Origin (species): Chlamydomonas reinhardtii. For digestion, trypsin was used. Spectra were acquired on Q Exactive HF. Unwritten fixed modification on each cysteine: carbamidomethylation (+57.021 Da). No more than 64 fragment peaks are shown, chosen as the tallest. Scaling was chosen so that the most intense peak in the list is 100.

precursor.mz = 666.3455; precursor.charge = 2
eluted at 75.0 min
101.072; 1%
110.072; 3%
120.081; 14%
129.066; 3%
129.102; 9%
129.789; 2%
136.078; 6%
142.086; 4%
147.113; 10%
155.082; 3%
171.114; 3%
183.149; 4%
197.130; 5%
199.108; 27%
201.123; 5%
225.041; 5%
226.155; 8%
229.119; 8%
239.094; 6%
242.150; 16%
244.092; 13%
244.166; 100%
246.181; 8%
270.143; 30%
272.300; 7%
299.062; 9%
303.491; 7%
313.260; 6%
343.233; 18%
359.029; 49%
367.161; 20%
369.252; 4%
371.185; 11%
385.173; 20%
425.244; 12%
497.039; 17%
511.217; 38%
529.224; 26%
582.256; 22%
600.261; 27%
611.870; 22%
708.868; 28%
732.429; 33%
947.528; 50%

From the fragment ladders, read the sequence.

With m/z 666.3455 and charge 2+, the precursor has a neutral mass of 1330.676 Da.

Start at 19.018 (water plus a proton) and follow the y series from the C-terminus:
y1 147.113: +128.095 = K
y2 244.166: +97.053 = P
y3 343.233: +99.067 = V
y(n) 732.429: +389.196 = a gap (residues unknown)
y(n) 947.528: +215.099 = a gap that fits N + T, or Q + S (order open)
Interval from the last y ion to the full peptide (MH+): 384.16 = a gap (residues unknown)

b ions in order from the N-terminus, measured from a proton (1.007):
b1 142.086: +141.079 = L/I with the terminal +27.99
b2 199.108: +57.022 = G
b3 270.143: +71.035 = A
b4 385.173: +115.030 = D
b6 529.224: +144.051 = a gap that fits G + S (order open)
b7 600.261: +71.037 = A

These singly charged ions give only part of the sequence: [Formyl]-LGAD<144.051>A<389.196>VPK. L stands for leucine or isoleucine, which have the same mass.

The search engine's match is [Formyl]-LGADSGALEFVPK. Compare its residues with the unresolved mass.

The gap of 144.051 is SG, calculated 144.053.
The gap of 389.196 is LEF, calculated 389.195.
Its calculated mass is 1330.677 Da, and the precursor gives 1330.676.

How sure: 90%
Explained peaks: 244.166 (y2), 947.528 (y9), 511.217 (b6-18), 732.429 (y6), 270.143 (b3), 199.108 (b2), 600.261 (b7), 529.224 (b6), 582.256 (b7-18), 385.173 (b4), 367.161 (b4-18), 343.233 (y3), 242.150 (a3), 120.081 (immonium F), 244.092 (int(GAD)), 147.113 (y1), 129.102 (y1-18), 226.155 (y2-18), 197.130 (int(VP)), 142.086 (b1), 129.066 (int(GA)), 171.114 (a2), 101.072 (int(GA-28))